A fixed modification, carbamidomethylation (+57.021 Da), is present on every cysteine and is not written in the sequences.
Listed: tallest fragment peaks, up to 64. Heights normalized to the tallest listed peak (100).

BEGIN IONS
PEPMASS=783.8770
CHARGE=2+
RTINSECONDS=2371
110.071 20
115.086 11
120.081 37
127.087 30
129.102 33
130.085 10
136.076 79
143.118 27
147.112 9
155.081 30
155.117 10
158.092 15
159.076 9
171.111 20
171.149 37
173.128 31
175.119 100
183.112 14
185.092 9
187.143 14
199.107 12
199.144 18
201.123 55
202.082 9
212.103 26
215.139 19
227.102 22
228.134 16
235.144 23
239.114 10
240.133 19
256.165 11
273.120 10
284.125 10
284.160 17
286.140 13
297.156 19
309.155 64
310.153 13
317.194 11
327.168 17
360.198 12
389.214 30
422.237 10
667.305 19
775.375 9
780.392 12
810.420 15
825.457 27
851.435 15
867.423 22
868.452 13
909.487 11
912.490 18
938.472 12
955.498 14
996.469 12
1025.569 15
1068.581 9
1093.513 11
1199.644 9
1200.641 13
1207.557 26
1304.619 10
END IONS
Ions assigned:
ion	m/z
y1 +R	175.119
y3 +VD	389.214
y5 +YD	667.305
y6 +I	780.392
y7 +S	867.423
y8 +E	996.469
y9 +P	1093.513
y11 +GG	1207.557
y12 +P	1304.619
b3 +YVP	360.198
y1-NH3	158.092
y2-NH3	273.120
a2	235.144
precursor-NH3^2	775.375
internal PGG	212.103
internal GPE	284.125
internal PGGP	309.155
imm Y	136.076
Possible identities: {"YVPGGPESIYDVDR": 0.99}
Mods: none | Molecular formula: C70H103N17O24 | Monoisotopic mass: 1565.7362 Da | Intensity explained: 38% | Bond coverage: 9 of 13 | Observed mass: 1565.739 Da | Order not fixed by the main ion series: Y1-V2, Y10-D11, V12-D13

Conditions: Proteins were cut into peptides with trypsin. Fragmentation was carried out by HCD.